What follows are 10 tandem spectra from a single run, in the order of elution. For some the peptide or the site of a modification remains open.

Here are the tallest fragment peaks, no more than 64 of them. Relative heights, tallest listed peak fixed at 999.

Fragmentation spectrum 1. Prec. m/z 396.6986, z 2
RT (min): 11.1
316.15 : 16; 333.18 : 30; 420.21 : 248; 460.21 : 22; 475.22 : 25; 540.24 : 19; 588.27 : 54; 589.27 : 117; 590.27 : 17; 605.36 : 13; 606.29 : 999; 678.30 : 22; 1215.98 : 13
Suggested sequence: SVWSASR - good
Formula: C34H53N11O11 | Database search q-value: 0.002 | Protein match: 40S ribosomal protein S21 (PDIGIT_LOCUS8004, A0A9W4UFA6)
Interpreted peaks: 333.18: y3; 420.21: y4; 606.29: y5; 589.27: y5-NH3

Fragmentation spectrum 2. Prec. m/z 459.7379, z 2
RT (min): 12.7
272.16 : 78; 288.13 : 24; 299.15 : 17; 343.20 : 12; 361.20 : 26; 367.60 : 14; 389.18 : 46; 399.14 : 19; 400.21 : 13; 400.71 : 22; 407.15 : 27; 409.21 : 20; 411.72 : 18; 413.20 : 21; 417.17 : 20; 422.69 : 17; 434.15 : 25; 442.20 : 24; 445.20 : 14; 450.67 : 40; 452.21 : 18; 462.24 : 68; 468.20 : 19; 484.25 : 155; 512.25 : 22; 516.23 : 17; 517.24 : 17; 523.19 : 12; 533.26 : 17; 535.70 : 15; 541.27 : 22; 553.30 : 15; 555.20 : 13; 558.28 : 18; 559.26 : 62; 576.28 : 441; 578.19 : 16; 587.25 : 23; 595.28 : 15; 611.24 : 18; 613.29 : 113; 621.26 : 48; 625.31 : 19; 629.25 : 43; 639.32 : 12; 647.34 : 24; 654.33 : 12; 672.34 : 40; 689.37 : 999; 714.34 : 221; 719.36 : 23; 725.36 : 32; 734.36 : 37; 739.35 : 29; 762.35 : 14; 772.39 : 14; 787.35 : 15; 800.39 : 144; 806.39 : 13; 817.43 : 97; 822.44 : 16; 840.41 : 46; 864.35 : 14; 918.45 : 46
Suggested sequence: TQINTWR - good
Formula: C40H63N13O12 | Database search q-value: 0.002 | Protein match: non-specific serine/threonine protein kinase (PDIGIT_LOCUS893, A0A9W4U1U8)
Interpreted peaks: 361.20: y2; 462.24: y3; 576.28: y4; 689.37: y5; 817.43: y6; 409.21: y6++; 343.20: b3; 558.28: y4-H2O; 559.26: y4-NH3; 672.34: y5-NH3; 800.39: y6-NH3; 400.21: y6-H2O++

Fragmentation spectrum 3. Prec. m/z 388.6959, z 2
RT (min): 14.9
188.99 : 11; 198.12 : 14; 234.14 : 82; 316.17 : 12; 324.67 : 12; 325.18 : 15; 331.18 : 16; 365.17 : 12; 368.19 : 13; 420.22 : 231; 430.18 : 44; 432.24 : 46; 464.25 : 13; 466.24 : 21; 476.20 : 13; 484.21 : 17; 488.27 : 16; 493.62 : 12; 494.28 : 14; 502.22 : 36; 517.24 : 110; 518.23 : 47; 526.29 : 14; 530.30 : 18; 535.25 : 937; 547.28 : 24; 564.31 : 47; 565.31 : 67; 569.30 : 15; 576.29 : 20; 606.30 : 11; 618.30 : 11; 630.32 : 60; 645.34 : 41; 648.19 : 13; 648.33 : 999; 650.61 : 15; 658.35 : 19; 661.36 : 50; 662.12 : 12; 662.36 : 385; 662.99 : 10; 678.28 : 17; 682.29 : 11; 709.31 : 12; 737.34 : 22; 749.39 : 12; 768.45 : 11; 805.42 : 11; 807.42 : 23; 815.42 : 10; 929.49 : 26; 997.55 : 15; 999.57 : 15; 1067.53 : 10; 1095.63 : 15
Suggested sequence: GAIDWSK - fair
Interpreted peaks: 234.14: y2; 420.22: y3; 535.25: y4; 648.33: y5; 324.67: y5++; 517.24: y4-H2O; 630.32: y5-H2O; 502.22: int. IDWS

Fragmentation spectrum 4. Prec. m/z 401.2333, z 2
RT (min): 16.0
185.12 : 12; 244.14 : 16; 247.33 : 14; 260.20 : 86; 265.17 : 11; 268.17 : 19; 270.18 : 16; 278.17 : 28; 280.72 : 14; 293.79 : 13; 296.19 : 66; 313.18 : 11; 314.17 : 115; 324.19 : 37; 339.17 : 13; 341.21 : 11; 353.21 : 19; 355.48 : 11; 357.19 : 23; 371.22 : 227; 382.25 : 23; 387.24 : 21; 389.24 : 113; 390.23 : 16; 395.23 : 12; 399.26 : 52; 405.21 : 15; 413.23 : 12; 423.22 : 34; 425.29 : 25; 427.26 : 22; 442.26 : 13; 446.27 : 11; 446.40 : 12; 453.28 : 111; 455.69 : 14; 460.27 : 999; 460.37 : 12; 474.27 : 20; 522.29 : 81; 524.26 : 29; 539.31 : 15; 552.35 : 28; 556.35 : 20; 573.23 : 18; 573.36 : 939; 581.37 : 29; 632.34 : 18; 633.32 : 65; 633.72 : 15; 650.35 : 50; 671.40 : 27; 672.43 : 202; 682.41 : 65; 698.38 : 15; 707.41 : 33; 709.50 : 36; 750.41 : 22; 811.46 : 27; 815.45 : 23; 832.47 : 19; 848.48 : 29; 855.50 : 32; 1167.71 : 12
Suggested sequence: EVIAEIK - good
Formula: C36H64N8O12 | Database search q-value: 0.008 | Protein match: Methyltransferase domain-containing protein (PDIGIT_LOCUS9008, A0A9W4UH79)
Interpreted peaks: 260.20: y2; 389.24: y3; 460.27: y4; 573.36: y5; 672.43: y6; 413.23: b4; 371.22: y3-H2O; 442.26: y4-H2O; 324.19: b3-H2O; 395.23: b4-H2O; 524.26: b5-H2O; 314.17: int. IAE
Likely co-fragmented peptide: AGKPVVQVEFK/3 at m/z 401.23, with 423.22: y3; 453.28: b5; 522.29: y4; 552.35: b6; 848.48: y7

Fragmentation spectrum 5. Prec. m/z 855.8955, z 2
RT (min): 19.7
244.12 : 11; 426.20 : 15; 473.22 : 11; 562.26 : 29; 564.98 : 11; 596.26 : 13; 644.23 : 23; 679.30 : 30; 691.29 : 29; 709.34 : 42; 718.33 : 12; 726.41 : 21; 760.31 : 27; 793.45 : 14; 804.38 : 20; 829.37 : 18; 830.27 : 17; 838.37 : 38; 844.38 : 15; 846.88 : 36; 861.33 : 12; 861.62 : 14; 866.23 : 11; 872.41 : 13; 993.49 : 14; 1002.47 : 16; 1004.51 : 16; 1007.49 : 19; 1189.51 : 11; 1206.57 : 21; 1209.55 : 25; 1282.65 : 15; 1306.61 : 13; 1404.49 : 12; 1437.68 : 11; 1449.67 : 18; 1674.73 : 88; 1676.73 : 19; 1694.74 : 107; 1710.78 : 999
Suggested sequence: FQETNSSLLEHYDK - good
Formula: C75H111N19O27 | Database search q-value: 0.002 | Protein match: GTP:AMP phosphotransferase, mitochondrial (ADK2, A0A9W4U547)
Interpreted peaks: 562.26: y4; 691.29: y5; 804.38: y6; 1004.51: y8; 1306.61: y11; 718.33: y12++; 1449.67: b12; 244.12: y2-H2O; 709.34: y12-H2O++; 1002.47: b9-H2O; 846.88: precursor-H2O++; 1710.78: precursor

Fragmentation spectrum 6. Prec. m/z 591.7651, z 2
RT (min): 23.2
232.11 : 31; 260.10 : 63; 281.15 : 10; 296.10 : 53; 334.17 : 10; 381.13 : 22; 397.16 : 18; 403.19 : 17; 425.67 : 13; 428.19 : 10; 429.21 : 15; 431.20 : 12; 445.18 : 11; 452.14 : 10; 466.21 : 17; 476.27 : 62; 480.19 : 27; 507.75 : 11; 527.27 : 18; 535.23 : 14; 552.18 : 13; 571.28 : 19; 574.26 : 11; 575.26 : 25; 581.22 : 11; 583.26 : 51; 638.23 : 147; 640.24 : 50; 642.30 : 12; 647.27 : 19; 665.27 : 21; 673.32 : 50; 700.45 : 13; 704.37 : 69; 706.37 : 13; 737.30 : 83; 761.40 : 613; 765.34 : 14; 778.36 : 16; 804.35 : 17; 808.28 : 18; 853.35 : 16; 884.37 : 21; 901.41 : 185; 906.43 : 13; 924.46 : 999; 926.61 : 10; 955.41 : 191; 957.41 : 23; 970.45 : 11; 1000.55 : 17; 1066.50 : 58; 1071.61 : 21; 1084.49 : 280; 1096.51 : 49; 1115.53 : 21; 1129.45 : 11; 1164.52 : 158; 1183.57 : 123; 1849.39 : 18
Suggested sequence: QVAFVGMDC[+57.0215]R - good
Formula: C49H79N15O15S2 | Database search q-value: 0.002 | Protein match: PhoD-like phosphatase domain-containing protein (PDIGIT_LOCUS2049, A0A9W4U7C8)
Interpreted peaks: 581.22: y4; 638.23: y5; 737.30: y6; 884.37: y7; 955.41: y8; 429.21: b4-NH3; 583.26: precursor-NH3++
Likely co-fragmented peptide: VC[+57.0215]YGIDDTLK/2 at m/z 592.28, with 260.10: b2; 476.27: y4; 704.37: y6; 761.40: y7; 924.46: y8; 1084.49: y9

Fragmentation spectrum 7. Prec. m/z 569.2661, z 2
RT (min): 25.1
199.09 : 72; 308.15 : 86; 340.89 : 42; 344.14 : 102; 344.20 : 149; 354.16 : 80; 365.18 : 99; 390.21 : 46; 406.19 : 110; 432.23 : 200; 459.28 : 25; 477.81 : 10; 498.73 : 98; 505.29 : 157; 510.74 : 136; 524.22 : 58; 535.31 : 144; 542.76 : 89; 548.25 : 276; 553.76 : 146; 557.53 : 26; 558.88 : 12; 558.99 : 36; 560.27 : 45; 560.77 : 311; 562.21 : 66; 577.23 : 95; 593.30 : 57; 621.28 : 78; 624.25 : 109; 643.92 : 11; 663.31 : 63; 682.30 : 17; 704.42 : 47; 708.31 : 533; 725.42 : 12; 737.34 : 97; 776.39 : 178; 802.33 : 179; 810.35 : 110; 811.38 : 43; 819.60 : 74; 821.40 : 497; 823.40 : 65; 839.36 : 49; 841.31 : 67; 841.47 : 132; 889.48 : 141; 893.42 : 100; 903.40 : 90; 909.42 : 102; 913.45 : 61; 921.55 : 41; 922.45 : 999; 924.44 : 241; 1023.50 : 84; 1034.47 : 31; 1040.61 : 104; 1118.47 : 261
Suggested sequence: NTTIDDLMSK - good
Formula: C46H80N12O19S | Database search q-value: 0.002 | Protein match: Cytoplasmic tRNA 2-thiolation protein 2 (NCS2, A0A9W4U4M6)
Interpreted peaks: 365.18: y3; 593.30: y5; 708.31: y6; 821.40: y7; 922.45: y8; 1023.50: y9; 560.27: precursor-H2O++; 560.77: precursor-NH3++

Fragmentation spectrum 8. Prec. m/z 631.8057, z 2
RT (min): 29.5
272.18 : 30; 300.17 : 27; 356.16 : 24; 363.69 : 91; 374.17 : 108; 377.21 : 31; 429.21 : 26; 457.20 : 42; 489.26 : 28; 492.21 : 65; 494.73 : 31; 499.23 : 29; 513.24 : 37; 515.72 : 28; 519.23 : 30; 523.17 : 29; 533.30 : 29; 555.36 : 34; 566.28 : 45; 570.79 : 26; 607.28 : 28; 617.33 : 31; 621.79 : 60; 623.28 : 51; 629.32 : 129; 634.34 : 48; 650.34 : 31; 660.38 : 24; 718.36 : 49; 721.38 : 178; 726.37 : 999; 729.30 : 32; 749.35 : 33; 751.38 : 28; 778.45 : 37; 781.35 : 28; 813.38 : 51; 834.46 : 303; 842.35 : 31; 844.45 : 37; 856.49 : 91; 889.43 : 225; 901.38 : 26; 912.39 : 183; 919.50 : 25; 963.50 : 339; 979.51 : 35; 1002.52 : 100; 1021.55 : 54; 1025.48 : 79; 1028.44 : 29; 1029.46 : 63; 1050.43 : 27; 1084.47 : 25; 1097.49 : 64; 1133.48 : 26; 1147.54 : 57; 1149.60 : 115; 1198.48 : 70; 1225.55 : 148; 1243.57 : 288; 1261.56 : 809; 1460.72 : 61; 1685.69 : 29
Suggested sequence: EMLYPPDLER - fair
Interpreted peaks: 629.32: y5; 726.37: y6; 363.69: y6++; 889.43: y7; 1002.52: y8; 374.17: b3; 356.16: b3-H2O; 519.23: b4-H2O; 623.28: precursor-NH3++
Likely co-fragmented peptide: LWELSTGVTTR/2 at m/z 631.84, with 300.17: b2; 377.21: y3; 429.21: b3; 533.30: y5; 634.34: y6; 721.38: y7; 834.46: y8; 963.50: y9

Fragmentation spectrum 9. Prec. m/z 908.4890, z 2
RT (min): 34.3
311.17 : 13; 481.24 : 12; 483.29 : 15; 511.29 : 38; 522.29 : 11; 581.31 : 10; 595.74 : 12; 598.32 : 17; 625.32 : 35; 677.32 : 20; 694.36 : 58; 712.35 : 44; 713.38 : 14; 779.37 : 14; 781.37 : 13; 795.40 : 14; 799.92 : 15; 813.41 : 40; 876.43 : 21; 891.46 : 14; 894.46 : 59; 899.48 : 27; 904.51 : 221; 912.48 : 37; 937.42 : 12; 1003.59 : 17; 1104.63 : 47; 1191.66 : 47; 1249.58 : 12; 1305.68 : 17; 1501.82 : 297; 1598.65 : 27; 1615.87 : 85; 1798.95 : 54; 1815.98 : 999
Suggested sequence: no reliable match

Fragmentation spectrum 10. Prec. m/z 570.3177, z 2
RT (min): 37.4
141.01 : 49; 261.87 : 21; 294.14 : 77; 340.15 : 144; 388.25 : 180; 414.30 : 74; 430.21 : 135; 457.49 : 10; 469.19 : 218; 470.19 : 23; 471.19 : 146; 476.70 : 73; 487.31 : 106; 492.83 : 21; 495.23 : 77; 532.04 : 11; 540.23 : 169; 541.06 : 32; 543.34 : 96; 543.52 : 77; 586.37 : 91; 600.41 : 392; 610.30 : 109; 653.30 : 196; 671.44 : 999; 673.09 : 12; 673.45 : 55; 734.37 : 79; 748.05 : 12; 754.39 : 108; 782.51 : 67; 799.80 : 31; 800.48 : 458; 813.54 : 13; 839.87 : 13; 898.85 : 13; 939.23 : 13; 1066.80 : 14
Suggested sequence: unknown

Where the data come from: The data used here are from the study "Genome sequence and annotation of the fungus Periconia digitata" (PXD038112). The sample comes from Periconia digitata. Conditions of this sample: strain: Y3 (CNCM I-4278); material: mycelium. The enzyme used for digestion was trypsin. Mass spectrometer: timsTOF Pro.